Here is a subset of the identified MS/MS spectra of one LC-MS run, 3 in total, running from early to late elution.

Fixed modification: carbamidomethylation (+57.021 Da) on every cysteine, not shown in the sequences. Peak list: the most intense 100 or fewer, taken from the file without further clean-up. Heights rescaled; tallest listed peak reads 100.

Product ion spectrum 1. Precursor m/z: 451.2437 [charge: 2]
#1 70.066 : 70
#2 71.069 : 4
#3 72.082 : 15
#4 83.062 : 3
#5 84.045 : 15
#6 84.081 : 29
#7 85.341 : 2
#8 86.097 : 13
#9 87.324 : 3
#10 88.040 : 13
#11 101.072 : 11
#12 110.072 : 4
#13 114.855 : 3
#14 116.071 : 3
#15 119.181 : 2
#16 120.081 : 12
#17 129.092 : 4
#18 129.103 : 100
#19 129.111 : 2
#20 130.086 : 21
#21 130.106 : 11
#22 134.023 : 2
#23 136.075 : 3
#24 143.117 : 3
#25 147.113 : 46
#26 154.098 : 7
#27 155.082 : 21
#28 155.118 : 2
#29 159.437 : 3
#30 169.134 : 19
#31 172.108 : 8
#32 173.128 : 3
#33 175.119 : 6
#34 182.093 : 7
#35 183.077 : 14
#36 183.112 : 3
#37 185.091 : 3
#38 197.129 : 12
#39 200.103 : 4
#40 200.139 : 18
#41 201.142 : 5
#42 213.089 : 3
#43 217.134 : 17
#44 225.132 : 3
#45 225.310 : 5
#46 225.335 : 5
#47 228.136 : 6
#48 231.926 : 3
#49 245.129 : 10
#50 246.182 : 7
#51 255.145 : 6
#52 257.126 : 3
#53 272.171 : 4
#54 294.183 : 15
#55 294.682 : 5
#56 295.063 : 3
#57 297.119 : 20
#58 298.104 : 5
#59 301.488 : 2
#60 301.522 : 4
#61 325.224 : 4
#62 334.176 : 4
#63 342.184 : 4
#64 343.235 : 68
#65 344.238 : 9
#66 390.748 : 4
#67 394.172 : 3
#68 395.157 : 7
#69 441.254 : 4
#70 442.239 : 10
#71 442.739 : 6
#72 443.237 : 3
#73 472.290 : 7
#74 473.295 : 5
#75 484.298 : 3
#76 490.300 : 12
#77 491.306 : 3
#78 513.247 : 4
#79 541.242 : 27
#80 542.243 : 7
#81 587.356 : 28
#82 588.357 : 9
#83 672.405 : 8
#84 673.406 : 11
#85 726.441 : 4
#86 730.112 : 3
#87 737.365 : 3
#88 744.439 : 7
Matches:
1. QADPFPVK 99%
Formula: C42H64N10O12; Matched intensity: 78%; Backbone bonds with an ion: 6 of 7; Order taken from the database: Q1-A2
Peaks accounted for: 129.103 is y1-H2O | 70.066 is P immonium | 343.235 is y3 | 147.113 is y1 | 84.081 is K-NH3 immonium | 587.356 is y5 | 541.242 is b5-H2O | 130.086 is y1-NH3 | 297.119 is b3-H2O | 169.134 is internal-PV-CO | 217.134 is internal-PF-CO | 294.183 is y5^2 | 84.045 is Q-NH3 immonium | 72.082 is V immonium | 183.077 is b2-NH3 | 88.040 is D immonium | 197.129 is internal-PV | 120.081 is F immonium | 490.300 is y4 | 101.072 is a1 | 130.106 is y1-H2O isotope | 245.129 is internal-PF | 442.239 is prec-H2O^2 | 344.238 is y3 isotope | 588.357 is y5 isotope | 172.108 is a2 | 472.290 is y4-H2O | 246.182 is y2 | 182.093 is b2-H2O | 542.243 is b5-H2O isotope | 395.157 is b4-NH3 | 442.739 is prec-H2O^2 isotope | 298.104 is b3-NH3 | 294.682 is y5^2 isotope | 473.295 is y4-H2O isotope | 200.103 is b2 | 325.224 is y3-H2O | 342.184 is internal-PFP | 71.069 is P immonium isotope | 441.254 is internal-PFPV | 491.306 is y4 isotope | 737.365 is b7-H2O | 213.089 is internal-DP | 443.237 is prec-H2O^2 2nd isotope | 394.172 is b4-H2O | 185.091 is internal-DP-CO

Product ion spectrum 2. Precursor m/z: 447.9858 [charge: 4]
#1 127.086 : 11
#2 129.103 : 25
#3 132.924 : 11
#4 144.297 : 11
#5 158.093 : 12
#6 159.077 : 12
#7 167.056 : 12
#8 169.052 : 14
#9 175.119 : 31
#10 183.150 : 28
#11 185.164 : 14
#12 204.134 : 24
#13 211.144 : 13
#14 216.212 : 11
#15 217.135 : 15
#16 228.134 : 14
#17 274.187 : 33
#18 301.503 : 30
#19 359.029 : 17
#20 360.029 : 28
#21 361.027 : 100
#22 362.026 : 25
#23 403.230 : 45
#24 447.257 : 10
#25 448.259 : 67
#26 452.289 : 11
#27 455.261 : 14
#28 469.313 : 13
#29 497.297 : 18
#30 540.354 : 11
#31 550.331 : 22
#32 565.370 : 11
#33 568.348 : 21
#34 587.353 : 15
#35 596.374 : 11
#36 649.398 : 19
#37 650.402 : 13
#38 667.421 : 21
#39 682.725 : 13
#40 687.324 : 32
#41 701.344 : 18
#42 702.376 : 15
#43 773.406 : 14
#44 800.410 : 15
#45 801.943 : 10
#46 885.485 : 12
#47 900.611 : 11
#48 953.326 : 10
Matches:
1. SAKDDALLAMADALEVR 99%
Formula: C75H129N21O27S; Matched intensity: 20%; Backbone bonds with an ion: 8 of 16; Order taken from the database: S1-A2, K3-L7, L8-M10, A13-L14
Peaks accounted for: 403.230 is y3 | 274.187 is y2 | 175.119 is y1 | 701.344 is b7 | 702.376 is y6 | 587.353 is y5 | 773.406 is y7 | 159.077 is b2 | 158.093 is y1-NH3

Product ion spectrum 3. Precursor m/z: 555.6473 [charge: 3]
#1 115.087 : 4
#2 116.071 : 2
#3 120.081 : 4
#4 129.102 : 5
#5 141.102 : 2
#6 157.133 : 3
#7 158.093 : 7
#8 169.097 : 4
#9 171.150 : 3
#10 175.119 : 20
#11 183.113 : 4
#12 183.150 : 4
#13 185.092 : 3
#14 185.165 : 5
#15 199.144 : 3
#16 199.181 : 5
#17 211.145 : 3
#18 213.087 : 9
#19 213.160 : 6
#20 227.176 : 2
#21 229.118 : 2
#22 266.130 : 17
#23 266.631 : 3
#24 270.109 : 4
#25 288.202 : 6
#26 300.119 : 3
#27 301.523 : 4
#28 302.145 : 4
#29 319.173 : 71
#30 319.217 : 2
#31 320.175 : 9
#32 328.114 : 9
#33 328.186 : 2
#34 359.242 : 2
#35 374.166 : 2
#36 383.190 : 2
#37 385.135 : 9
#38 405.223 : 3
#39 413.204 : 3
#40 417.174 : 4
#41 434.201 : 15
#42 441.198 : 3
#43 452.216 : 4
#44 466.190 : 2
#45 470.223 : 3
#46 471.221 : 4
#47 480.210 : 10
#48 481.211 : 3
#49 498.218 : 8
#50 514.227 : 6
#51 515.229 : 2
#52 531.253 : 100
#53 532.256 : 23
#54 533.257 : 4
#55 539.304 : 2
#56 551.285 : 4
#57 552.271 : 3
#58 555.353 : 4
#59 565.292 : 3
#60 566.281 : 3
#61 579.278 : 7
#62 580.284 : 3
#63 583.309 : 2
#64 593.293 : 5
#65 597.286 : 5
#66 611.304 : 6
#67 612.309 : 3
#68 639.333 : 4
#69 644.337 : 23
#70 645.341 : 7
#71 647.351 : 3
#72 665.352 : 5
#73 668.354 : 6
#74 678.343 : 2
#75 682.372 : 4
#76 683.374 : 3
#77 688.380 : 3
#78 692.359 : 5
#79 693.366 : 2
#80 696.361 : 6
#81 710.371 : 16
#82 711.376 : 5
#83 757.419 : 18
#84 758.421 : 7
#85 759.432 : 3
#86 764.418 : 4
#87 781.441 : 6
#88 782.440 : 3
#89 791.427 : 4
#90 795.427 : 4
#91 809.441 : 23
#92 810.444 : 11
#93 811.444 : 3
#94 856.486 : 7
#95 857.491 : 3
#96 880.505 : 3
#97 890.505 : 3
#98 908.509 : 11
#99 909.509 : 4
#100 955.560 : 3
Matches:
1. LGPDDIVVVLLPDSGR 99%
Formula: C74H125N19O24; Matched intensity: 80%; Backbone bonds with an ion: 11 of 15; Order taken from the database: L1-D4, S14-G15
Peaks accounted for: 531.253 is y5 | 319.173 is y3 | 809.441 is b8 | 532.256 is y5 isotope | 644.337 is y6 | 175.119 is y1 | 757.419 is y7 | 266.130 is y5^2 | 710.371 is b7 | 434.201 is y4 | 810.444 is b8 isotope | 908.509 is b9 | 480.210 is b5-H2O | 328.114 is internal-PDD | 213.087 is internal-PD | 320.175 is y3 isotope | 385.135 is internal-GPDD | 498.218 is b5 | 758.421 is y7 isotope | 158.093 is y1-NH3 | 856.486 is y8 | 645.341 is y6 isotope | 213.160 is internal-IV | 781.441 is a8 | 514.227 is y5-NH3 | 611.304 is b6 | 711.376 is b7 isotope | 593.293 is b6-H2O | 199.181 is internal-LL-CO | 185.165 is internal-IV-CO | 692.359 is b7-H2O | 533.257 is y5 2nd isotope | 183.150 is internal-LP-CO | 639.333 is internal-PDDIVV | 302.145 is y3-NH3 | 791.427 is b8-H2O | 909.509 is b9 isotope | 417.174 is y4-NH3 | 270.109 is internal-GPD | 266.631 is y5^2 isotope | 857.491 is y8 isotope | 782.440 is a8 isotope | 199.144 is internal-VV | 811.444 is b8 2nd isotope | 441.198 is internal-PDDI | 955.560 is y9 | 470.223 is a5 | 890.505 is b9-H2O | 185.092 is internal-PD-CO | 171.150 is internal-VV-CO | 300.119 is internal-PDS | 413.204 is internal-LPDS | 211.145 is internal-LP | 481.211 is b5-H2O isotope | 612.309 is b6 isotope | 227.176 is internal-LL | 583.309 is a6 | 383.190 is b4 | 229.118 is internal-DI | 328.186 is internal-DIV | 693.366 is b7-H2O isotope | 515.229 is y5-NH3 isotope

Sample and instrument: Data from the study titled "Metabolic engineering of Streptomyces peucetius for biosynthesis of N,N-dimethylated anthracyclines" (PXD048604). Source organism: Streptomyces peucetius subsp. caesius. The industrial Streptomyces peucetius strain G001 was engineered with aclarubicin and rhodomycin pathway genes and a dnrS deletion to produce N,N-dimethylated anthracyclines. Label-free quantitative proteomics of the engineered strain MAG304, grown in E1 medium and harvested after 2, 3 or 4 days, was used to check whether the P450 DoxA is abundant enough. Protein cleavage by trypsin. Acquisition: HCD on Q Exactive HF.